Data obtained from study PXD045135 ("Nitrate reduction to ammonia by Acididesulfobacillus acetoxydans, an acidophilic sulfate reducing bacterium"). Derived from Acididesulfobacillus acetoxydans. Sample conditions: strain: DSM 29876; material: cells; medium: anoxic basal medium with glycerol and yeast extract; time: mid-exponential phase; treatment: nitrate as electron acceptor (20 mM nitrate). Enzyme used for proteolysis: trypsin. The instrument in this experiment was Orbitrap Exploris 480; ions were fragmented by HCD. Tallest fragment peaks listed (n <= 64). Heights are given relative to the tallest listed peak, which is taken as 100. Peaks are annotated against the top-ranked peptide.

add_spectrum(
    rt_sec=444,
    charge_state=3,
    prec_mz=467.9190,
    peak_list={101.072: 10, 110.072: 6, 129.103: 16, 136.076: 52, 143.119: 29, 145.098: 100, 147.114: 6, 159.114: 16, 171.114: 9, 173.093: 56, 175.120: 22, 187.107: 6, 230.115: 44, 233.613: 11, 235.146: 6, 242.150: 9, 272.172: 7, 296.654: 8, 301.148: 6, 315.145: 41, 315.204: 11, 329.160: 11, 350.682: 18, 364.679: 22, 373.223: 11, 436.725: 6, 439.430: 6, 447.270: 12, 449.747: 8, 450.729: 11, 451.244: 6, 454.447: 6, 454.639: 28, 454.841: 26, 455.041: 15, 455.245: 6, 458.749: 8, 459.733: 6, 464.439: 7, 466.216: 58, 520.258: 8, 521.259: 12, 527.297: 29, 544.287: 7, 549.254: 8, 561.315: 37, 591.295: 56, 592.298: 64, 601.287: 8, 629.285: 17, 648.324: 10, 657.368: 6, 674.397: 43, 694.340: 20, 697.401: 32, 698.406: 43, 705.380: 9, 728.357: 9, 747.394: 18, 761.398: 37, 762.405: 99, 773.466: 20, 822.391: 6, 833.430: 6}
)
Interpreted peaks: 175.12 y1, 447.27 y4, 561.32 y5, 674.40 y6, 773.47 y7, 329.16 b3, 466.22 b4, 233.61 b4(2+), 629.29 b5, 315.15 b5(2+), 728.36 b6, 364.68 b6(2+), 373.22 y3-NH3, 544.29 y5-NH3, 657.37 y6-NH3, 601.29 a5, 110.07 imm H, 136.08 imm Y
Candidate peptides: {"RGDHYVLNGSKR": "99%"}
Modifications: none; Theoretical neutral mass: 1400.7273 Da; Explained intensity: 29%; Bond coverage: 7 of 11; Protein's organism: Acididesulfobacillus acetoxydans; Neutral mass: 1400.735 Da
Likely co-fragmented peptide: TAGIAM[Oxidation]TPR/2 at m/z 467.25, with 173.09 b2, 230.12 b3, 272.17 y2, 520.26 y4, 591.30 y5, 761.40 y7